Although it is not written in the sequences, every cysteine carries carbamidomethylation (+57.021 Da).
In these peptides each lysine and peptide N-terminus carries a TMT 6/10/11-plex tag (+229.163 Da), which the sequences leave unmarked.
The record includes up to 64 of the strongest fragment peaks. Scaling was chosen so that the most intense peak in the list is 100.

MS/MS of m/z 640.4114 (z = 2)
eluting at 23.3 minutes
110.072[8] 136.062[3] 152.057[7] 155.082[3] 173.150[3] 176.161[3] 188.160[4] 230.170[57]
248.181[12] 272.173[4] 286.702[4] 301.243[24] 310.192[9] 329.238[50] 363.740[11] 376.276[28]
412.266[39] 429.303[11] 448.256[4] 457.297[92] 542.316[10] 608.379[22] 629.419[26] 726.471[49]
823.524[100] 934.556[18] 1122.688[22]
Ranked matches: {"VQPPGPVK": "98%"}
Modified residues: only the fixed ones
Formula: C54[13C]8H104N12[15N]2O14
Precursor mass error: +1.3 ppm
Explained intensity: 82%
Bonds covered: 5 of 7
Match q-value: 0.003
Protein's organism: Homo sapiens
Precursor neutral mass: 1278.808 Da
Order taken from the database: G5-V7
Ion assignments:
155.082,int PG
230.170,whole tag
301.243,a(1)
329.238,b(1)
363.740,y(5)^2+
376.276,y(1)
412.266,y(6)^2+
429.303,a(2)
448.256,int PPGPV
457.297,b(2)
629.419,y(4)
726.471,y(5)
823.524,y(6)
934.556,y(7)-NH3

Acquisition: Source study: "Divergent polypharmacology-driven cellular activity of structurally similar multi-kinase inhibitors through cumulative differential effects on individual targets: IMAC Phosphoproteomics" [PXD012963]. Taxon: Homo sapiens. Sample details: strain: NCI-H1155; material: cells; health: lung cancer cell line; dose: 1 µM; time: 3 h; extract: IMAC phosphopeptide enrichment; tmt channels: DMSO vehicle, foretinib, cabozantinib (duplicates each). Enzyme used for proteolysis: trypsin. The instrument was Q Exactive.